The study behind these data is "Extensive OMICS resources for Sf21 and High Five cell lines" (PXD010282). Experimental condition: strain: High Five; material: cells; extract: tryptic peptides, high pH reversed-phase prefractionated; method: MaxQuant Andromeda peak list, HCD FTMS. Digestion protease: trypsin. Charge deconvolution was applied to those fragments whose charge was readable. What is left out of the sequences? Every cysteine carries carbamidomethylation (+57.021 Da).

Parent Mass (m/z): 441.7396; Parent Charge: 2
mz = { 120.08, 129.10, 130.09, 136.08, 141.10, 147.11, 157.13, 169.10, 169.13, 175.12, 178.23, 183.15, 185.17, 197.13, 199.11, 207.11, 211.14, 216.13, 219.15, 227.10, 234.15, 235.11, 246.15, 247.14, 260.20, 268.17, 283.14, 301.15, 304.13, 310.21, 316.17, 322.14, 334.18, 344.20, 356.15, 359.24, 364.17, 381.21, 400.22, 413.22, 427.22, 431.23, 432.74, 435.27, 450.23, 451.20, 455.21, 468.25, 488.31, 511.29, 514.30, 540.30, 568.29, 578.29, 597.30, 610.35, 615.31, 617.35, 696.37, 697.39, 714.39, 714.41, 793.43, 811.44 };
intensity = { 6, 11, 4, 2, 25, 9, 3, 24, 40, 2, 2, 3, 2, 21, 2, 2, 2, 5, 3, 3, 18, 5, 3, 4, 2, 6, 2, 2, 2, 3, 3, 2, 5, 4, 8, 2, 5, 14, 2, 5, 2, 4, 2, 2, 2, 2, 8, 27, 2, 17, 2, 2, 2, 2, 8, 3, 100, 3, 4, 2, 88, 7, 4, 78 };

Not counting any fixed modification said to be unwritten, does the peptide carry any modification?
No.

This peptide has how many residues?
Residue count: 8.

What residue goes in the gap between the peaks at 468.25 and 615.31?
The gap equals 147.06 and corresponds to phenylalanine (F), which has a residue mass of 147.07.

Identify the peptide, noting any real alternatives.
1. APVFSFSK (confidence 99%)

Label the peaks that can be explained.
mz,ion
120.08,immonium F
129.10,y1-H2O
130.09,y1-NH3
141.10,a2
147.11,y1
169.10,b2
169.13,PV-CO internal
197.13,PV internal
207.11,FS-CO internal
216.13,y2-H2O
219.15,VF-CO internal
234.15,y2
235.11,FS internal
247.14,VF internal
268.17,b3
304.13,SFS-H2O internal
316.17,VFS-H2O internal
322.14,SFS internal
334.18,VFS internal
344.20,PVF internal
381.21,y3
431.23,PVFS internal
432.74,p-H2O++
450.23,y4-H2O
468.25,y4
578.29,PVFSF internal
597.30,y5-H2O
615.31,y5
696.37,y6-H2O
714.39,y6
793.43,y7-H2O
811.44,y7

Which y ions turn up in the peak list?
y1, y2, y3, y4, y5, y6 and y7.

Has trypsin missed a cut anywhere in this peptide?
It has none.

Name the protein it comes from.
O-glucosyltransferase rumi homolog (LOC113492711, A0A7E5VCZ6, Trichoplusia ni), residues 158 to 165 (shared; other genes: 1).